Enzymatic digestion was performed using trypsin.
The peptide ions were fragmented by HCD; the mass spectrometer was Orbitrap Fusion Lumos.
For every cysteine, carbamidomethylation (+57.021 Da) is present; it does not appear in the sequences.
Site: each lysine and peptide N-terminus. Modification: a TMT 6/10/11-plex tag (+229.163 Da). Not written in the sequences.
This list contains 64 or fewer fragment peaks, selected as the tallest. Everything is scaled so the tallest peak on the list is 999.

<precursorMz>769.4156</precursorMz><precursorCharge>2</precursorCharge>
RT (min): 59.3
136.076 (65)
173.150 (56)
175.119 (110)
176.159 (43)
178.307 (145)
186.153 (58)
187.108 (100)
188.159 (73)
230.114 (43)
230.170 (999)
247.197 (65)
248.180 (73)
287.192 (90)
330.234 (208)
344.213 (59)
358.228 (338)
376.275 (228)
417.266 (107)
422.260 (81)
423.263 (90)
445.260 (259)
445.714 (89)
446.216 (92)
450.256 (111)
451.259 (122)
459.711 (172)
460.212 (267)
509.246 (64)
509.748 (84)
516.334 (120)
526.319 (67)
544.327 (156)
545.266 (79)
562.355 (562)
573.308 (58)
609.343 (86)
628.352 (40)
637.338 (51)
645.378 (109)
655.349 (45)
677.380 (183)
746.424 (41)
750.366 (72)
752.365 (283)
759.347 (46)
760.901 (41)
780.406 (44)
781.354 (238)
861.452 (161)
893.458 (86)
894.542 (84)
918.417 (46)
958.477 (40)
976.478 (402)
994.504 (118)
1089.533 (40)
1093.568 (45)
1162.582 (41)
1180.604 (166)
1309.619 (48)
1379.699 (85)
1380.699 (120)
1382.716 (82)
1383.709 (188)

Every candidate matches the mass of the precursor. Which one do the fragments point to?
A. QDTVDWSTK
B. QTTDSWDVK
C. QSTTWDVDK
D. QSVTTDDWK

D
Matched ions (b and y): 3 for A, 3 for B, 5 for C and 14 for D.

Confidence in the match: 0.99
Annotation: 187.108: int(SV), 230.170: cleaved tag, 330.234: a1, 358.228: b1, 376.275: y1, 417.266: a2, 445.260: b2, 516.334: a3, 526.319: b3-18, 544.327: b3, 562.355: y2, 628.352: b4-17, 645.378: b4, 677.380: y3, 746.424: b5, 760.901: prec-17^2, 861.452: b6, 893.458: y5, 976.478: b7, 994.504: y6, 1093.568: y7, 1180.604: y8